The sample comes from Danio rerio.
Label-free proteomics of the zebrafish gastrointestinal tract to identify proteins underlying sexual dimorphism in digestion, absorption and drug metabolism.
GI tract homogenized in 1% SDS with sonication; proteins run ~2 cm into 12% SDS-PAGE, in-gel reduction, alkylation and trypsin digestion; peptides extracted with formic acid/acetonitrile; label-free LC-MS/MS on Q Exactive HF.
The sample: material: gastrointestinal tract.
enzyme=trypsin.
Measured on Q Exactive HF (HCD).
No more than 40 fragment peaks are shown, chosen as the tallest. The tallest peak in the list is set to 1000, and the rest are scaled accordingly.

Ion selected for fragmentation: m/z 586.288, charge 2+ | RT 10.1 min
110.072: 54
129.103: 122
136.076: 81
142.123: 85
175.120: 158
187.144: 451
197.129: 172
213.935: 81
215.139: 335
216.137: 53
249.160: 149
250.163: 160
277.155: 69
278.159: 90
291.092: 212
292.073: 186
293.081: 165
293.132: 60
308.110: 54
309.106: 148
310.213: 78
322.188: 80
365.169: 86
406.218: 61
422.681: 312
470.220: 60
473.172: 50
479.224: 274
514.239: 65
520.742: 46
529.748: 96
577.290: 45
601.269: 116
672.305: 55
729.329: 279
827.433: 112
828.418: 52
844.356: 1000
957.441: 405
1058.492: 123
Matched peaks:
  110.072 imm(H)
  175.120 y1
  187.144 a2
  197.129 b2-H2O
  215.139 b2
  310.213 b3-H2O
  365.169 y7++
  422.681 y8++
  470.220 y9-H2O++
  479.224 y9++
  514.239 y4
  520.742 y10-H2O++
  529.748 y10++
  577.290 parent-H2O++
  601.269 y5
  672.305 y6
  729.329 y7
  844.356 y8
  957.441 y9
  1058.492 y10
Best hit: ITIN(+0.98)GASHSDR
Confidence: 99%
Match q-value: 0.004
Protein: Acta1 protein (dpp4, B5DDZ4)
Residues: 415-425